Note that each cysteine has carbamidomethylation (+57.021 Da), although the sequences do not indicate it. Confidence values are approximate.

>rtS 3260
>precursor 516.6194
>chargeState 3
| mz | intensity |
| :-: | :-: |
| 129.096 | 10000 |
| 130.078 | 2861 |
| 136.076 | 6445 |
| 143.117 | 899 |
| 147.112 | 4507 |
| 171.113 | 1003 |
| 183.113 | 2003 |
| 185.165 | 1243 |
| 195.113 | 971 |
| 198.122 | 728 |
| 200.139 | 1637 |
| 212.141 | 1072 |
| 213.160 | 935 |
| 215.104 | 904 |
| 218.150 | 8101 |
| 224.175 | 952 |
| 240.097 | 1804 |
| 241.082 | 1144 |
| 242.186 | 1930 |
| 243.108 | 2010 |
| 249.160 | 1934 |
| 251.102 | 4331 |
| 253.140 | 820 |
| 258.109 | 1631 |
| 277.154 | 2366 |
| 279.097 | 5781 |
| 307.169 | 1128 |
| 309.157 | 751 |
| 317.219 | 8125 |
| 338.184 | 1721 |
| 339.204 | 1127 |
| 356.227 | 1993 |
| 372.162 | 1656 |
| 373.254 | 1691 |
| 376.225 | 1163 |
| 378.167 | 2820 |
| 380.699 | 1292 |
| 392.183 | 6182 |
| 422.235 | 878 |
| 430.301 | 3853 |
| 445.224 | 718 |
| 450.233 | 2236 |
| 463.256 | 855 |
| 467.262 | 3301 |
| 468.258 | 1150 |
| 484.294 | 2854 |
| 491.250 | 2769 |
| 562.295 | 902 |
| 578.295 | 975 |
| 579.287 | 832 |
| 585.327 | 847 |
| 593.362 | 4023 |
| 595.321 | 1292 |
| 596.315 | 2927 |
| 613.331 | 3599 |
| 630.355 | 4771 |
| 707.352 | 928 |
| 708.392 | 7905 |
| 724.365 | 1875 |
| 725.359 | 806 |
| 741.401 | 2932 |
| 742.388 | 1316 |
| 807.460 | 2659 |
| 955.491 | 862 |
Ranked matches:
* KLNQEQVDYIVAK (prob. 99%)
Modified residues: none
Precursor error: +0.6 ppm
Share of listed intensity explained: 71%
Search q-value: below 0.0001
Protein match: Aldehyde-alcohol dehydrogenase (adhE, A0A0H2ZM56)
Location: 36-48
Organism: Streptococcus pneumoniae
Measured neutral mass: 1546.836 Da
Order not shown by the fragments: K1-L2
Interpreted peaks: y1 (147.11) | y2 (218.15) | y3 (317.22) | y4 (430.30) | y5 (593.36) | y6 (708.39) | y7 (807.46) | y8^2 (468.26) | b2 (242.19) | b3 (356.23) | b4 (484.29) | b5 (613.33) | b5^2 (307.17) | b6 (741.40) | b8 (955.49) | y2-H2O (200.14) | b2-H2O (224.18) | b3-NH3 (339.20) | b4-NH3 (467.26) | b5-H2O (595.32) | b6-NH3 (724.37) | int(VA-CO) (143.12) | int(VA) (171.11) | int(IV-CO) (185.17) | int(IV) (213.16) | int(VD) (215.10) | int(QE-H2O) (240.10) | int(NQ) (243.11) | int(YI-CO) (249.16) | int(DY-CO) (251.10) | int(QE) (258.11) | int(YI) (277.15) | int(DY) (279.10) | int(YIV) (376.23) | int(VDY) (378.17) | int(DYI) (392.18) | int(VDYI) (491.25) | Y immonium (136.08)

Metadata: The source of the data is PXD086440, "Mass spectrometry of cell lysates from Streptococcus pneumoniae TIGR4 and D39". Species in the dataset: Streptococcus pneumoniae TIGR4 and Streptococcus pneumoniae D39. Sample conditions: strain: D39; genotype: wild type; material: cell lysate; extract: size-exclusion fractions 4-5, >10 kDa, SDS-PAGE band. The enzyme used for digestion was trypsin. Source instrument: Q Exactive HF.